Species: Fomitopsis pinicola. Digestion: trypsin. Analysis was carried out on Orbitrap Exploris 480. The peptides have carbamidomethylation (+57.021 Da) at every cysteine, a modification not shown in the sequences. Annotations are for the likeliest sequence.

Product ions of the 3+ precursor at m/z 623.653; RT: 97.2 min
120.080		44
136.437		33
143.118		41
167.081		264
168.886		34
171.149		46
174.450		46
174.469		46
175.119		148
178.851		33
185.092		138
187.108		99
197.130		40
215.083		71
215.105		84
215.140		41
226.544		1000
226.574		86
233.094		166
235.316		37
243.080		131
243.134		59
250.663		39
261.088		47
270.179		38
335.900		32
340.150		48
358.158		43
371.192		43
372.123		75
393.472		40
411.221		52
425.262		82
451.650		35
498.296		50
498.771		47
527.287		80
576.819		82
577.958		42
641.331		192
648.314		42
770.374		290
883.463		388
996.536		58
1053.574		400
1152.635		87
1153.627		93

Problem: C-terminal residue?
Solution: Arginine, R.

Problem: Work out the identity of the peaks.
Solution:
- 175.119: y1 +R
- 425.262: y3 +LH
- 641.331: y5 +TD
- 770.374: y6 +E
- 883.463: y7 +L
- 996.536: y8 +L
- 498.771: y8²⁺
- 1053.574: y9 +G
- 527.287: y9²⁺
- 1152.635: y10 +V
- 576.819: y10²⁺
- 261.088: b2 +EM
- 243.080: b2-H2O
- 372.123: b3-H2O
- 233.094: a2
- 215.140: int. EL-CO
- 243.134: int. EL
- 270.179: int. VGL
- 340.150: int. ELD-H2O
- 358.158: int. ELD
- 371.192: int. DVVG

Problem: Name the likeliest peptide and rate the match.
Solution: EMELDVVGLLETDLHR 99%

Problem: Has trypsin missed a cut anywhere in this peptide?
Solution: Count: 0.